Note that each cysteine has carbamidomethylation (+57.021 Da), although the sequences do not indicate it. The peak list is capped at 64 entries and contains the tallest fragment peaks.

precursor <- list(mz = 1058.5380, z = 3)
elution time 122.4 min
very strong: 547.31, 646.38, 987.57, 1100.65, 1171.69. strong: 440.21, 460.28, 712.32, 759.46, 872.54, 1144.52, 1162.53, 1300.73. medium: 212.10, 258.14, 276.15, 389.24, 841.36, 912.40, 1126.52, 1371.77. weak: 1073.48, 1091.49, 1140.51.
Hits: {"GLSTGLGDEGGFAPNLDSNAEALDLIVSAIEK": "90%"}
Precursor mass error: +4.6 ppm | Matched intensity: 91% | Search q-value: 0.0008 | Precursor neutral mass: 3172.592 Da | Residues whose order the peaks leave open: G1-S3, T4-F12, P14-N19, E31-K32
Explained peaks: 276.15 [y2 +EK], 389.24 [y3 +I], 460.28 [y4 +A], 547.31 [y5 +S], 646.38 [y6 +V], 759.46 [y7 +I], 872.54 [y8 +L], 987.57 [y9 +D], 1100.65 [y10 +L], 1171.69 [y11 +A], 1300.73 [y12 +E], 1371.77 [y13 +A], 258.14 [b3 +GLS], 1091.49 [b12], 1162.53 [b13 +A], 1073.48 [b12-H2O], 1144.52 [b13-H2O], 212.10 [PN internal], 440.21 [PNLD internal]

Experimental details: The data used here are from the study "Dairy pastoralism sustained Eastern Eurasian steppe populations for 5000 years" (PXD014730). Recorded for this sample: organism: Homo sapiens (ancient); material: dental calculus; extract: demineralized, SP3 protein extraction. Proteins were cut into peptides with trypsin. The experiment used Q Exactive as its mass spectrometer.